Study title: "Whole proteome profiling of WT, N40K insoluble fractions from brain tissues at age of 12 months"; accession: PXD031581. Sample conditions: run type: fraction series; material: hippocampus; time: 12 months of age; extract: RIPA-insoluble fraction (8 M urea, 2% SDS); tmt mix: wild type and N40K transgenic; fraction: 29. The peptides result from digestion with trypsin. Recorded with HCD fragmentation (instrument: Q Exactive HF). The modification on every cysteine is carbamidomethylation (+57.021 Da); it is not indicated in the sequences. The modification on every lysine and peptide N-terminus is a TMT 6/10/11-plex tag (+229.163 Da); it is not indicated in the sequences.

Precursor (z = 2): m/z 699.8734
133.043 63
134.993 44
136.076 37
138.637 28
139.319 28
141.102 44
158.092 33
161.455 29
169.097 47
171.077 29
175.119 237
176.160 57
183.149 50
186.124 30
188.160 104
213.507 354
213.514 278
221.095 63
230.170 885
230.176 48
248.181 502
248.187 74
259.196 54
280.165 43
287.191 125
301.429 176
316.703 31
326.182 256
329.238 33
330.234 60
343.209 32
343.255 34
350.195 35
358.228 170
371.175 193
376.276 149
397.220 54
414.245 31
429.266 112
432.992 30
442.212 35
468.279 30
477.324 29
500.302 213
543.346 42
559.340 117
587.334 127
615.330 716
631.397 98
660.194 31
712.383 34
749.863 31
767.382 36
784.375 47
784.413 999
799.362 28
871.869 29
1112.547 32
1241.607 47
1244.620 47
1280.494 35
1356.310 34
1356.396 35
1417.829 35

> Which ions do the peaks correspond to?
175.119  y1 +R
343.209  y3 +PA
414.245  y4 +A
784.413  y7 +PLC
1112.547  y11
287.191  b1 +G
358.228  b2 +A
429.266  b3 +A
500.302  b4 +A
615.330  b5 +D
712.383  b6 +P
158.092  y1-NH3
326.182  y3-NH3
397.220  y4-NH3
767.382  y7-NH3
259.196  a1
330.234  a2
587.334  a5
141.102  internal-AP-CO
169.097  internal-AP
371.175  internal-PLC
442.212  internal-PLCA
133.043  Imm-C(cam)
230.170  intact tag

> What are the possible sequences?
GAAADPLCAPAR
Match confidence: confident, 99%

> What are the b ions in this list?
b1, b2, b3, b4, b5 and b6.